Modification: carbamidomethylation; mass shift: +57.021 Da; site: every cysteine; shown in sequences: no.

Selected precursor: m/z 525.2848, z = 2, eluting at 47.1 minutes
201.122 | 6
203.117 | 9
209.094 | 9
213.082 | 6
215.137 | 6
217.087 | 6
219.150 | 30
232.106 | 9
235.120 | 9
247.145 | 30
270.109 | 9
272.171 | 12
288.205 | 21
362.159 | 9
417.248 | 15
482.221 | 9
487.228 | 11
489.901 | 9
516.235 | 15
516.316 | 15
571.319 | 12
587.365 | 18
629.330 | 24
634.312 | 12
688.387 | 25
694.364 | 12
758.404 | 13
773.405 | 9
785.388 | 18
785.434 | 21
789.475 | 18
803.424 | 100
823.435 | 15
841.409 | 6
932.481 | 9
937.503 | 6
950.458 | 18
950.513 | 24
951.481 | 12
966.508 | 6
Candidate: VFDTAVEIR
Chance of being right: 99%
PTMs: none
Molecular formula: C47H76N12O15
Precursor error: -0.3 ppm
Explained intensity: 39%
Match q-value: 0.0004
Neutral mass: 1048.555 Da
Order taken from the database: D3-A5, I8-R9
Assigned peaks:
y2 +IR: 288.205
y3 +E: 417.248
y4 +V: 516.316
y7 +DTA: 803.424
y8 +F: 950.513
b2 +VF: 247.145
y8-18: 932.481
a2: 219.150

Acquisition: This sample is of Oncorhynchus mykiss origin. Recorded for this sample: material: posterior intestinal mucosa; treatment: Yersinia ruckeri biotype 1 (CSF007-82) bath exposure; time: 3 days post exposure; extract: FASP tryptic digest. The digestion used trypsin. Spectra from TripleTOF 5600.